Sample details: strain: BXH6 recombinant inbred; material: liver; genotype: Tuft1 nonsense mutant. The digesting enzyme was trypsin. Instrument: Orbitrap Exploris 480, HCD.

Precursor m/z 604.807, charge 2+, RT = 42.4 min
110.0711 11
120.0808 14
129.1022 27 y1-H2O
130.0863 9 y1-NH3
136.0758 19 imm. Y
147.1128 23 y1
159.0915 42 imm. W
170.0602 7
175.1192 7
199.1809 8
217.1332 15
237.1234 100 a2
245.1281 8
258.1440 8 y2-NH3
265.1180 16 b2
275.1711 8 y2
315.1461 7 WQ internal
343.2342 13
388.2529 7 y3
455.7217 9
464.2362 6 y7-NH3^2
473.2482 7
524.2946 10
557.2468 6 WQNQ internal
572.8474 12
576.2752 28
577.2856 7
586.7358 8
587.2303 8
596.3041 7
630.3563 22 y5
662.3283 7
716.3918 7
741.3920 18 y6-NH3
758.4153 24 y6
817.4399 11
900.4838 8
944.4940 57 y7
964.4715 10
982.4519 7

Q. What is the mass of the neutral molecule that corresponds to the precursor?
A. Neutral mass: 1207.599 Da; formula: (m/z − 1.00728) × 2.

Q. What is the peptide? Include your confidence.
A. {"TYWQNQIQK": "very high"}

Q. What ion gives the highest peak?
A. mz=237.1234; ion=a2; description=the first 2 residues (TY), charge 1+, minus CO

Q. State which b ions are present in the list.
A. b2.